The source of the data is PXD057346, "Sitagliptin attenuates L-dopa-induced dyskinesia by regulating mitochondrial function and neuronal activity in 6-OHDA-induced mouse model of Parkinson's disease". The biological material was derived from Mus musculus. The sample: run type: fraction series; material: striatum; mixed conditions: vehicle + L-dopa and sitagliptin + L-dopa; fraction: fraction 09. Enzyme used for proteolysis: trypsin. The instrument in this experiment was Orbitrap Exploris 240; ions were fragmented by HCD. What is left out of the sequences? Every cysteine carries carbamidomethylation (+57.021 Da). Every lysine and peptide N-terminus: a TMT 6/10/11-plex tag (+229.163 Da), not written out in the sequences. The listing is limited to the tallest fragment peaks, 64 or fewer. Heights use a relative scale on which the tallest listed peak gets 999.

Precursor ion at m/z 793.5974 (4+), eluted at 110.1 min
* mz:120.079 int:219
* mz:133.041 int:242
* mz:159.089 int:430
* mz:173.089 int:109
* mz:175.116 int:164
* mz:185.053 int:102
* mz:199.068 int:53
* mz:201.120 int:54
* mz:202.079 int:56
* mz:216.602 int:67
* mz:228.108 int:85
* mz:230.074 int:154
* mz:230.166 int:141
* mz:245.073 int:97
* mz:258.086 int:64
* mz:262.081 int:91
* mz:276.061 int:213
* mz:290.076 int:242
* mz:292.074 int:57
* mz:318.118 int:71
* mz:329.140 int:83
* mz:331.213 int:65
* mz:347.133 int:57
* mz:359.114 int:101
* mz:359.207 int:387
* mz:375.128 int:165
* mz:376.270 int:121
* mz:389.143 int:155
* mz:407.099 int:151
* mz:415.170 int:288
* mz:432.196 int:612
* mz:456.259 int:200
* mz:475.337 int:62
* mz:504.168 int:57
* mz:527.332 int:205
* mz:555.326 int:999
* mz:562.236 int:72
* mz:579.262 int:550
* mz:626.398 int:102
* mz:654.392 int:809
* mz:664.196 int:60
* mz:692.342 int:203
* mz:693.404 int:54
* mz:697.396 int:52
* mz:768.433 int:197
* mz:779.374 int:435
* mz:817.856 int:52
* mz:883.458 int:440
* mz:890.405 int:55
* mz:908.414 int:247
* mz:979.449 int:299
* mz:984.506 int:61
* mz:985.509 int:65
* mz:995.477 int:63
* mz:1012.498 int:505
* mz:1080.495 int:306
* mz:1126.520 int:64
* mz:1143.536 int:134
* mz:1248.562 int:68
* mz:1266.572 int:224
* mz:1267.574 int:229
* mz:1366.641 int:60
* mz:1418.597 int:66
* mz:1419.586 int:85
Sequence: EPVVNDEMCDVCEVWTAESLFPCR [99%]
Mods: only the fixed ones; Molecular formula: C132[13C]4H208N33[15N]O45S4; Monoisotopic mass: 3170.4020 Da; Matched intensity: 93%; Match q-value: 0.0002; Order taken from the database: C9-D10, V11-V14, P22-C23
Explained peaks:
* mz:120.079 int:219 (imm. F)
* mz:133.041 int:242 (imm. C(cam))
* mz:159.089 int:430 (imm. W)
* mz:173.089 int:109 (internal-TA)
* mz:175.116 int:164 (y1)
* mz:185.053 int:102 (unassigned)
* mz:199.068 int:53 (unassigned)
* mz:201.120 int:54 (internal-SL)
* mz:202.079 int:56 (internal-ND-CO)
* mz:216.602 int:67 (y3++)
* mz:228.108 int:85 (unassigned)
* mz:230.074 int:154 (internal-ND)
* mz:230.166 int:141 (whole tag)
* mz:245.073 int:97 (internal-DE)
* mz:258.086 int:64 (internal-PC)
* mz:262.081 int:91 (internal-CE-CO)
* mz:276.061 int:213 (internal-CD)
* mz:290.076 int:242 (internal-CE)
* mz:292.074 int:57 (internal-MC)
* mz:318.118 int:71 (y2-NH3)
* mz:329.140 int:83 (internal-VND)
* mz:331.213 int:65 (a1)
* mz:347.133 int:57 (unassigned)
* mz:359.114 int:101 (internal-NDE)
* mz:359.207 int:387 (b1)
* mz:375.128 int:165 (internal-CDV)
* mz:376.270 int:121 (unassigned)
* mz:389.143 int:155 (internal-VCE)
* mz:407.099 int:151 (internal-MCD)
* mz:415.170 int:288 (y3-NH3)
* mz:432.196 int:612 (y3)
* mz:456.259 int:200 (b2)
* mz:475.337 int:62 (unassigned)
* mz:504.168 int:57 (internal-DVCE)
* mz:527.332 int:205 (a3)
* mz:555.326 int:999 (b3)
* mz:562.236 int:72 (y4-NH3)
* mz:579.262 int:550 (y4)
* mz:626.398 int:102 (a4)
* mz:654.392 int:809 (b4)
* mz:664.196 int:60 (unassigned)
* mz:692.342 int:203 (y5)
* mz:693.404 int:54 (unassigned)
* mz:697.396 int:52 (unassigned)
* mz:768.433 int:197 (b5)
* mz:779.374 int:435 (y6)
* mz:817.856 int:52 (unassigned)
* mz:883.458 int:440 (b6)
* mz:890.405 int:55 (y7-H2O)
* mz:908.414 int:247 (y7)
* mz:979.449 int:299 (y8)
* mz:984.506 int:61 (a7)
* mz:985.509 int:65 (a7 isotope)
* mz:995.477 int:63 (b7-NH3)
* mz:1012.498 int:505 (b7)
* mz:1080.495 int:306 (y9)
* mz:1126.520 int:64 (b8-NH3)
* mz:1143.536 int:134 (b8)
* mz:1248.562 int:68 (y10-H2O)
* mz:1266.572 int:224 (y10)
* mz:1267.574 int:229 (y10 isotope)
* mz:1366.641 int:60 (unassigned)
* mz:1418.597 int:66 (b10)
* mz:1419.586 int:85 (unassigned)